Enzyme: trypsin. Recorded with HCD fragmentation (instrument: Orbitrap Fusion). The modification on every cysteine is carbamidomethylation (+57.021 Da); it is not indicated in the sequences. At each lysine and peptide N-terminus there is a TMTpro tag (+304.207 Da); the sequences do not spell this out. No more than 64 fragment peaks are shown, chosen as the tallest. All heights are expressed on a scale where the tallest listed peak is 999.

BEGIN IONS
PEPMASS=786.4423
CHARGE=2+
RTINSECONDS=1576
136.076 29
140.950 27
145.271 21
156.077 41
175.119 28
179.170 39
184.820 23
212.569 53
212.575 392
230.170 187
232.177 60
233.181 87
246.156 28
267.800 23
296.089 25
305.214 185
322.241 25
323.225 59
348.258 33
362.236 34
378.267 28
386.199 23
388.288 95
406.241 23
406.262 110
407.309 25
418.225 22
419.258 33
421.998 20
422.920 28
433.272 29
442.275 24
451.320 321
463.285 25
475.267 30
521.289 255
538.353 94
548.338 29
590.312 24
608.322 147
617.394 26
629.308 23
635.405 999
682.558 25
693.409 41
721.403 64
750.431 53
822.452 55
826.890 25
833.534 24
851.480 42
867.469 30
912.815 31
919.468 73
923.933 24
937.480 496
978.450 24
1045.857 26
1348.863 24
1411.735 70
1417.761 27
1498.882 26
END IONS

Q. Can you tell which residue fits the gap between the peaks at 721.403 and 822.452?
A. Delta = 101.049; match: threonine (T) (residue mass 101.048).

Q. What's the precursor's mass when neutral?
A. 1570.870 Da; that is (m/z − 1.00728) times 2.

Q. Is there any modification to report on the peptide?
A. No, none to report.

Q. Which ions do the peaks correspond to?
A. 635.405 y3 | 937.480 b6 | 451.320 y1 | 521.289 b2 | 305.214 cleaved tag | 608.322 b3 | 406.262 b1 | 538.353 y2 | 919.468 b6-H2O | 721.403 b4 | 822.452 b5 | 750.431 y4 | 851.480 y5 | 693.409 a4 | 378.267 a1 | 617.394 y3-H2O | 590.312 b3-H2O

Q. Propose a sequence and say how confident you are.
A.
1) TDSLTDPSK, probability 99%

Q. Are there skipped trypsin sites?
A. No.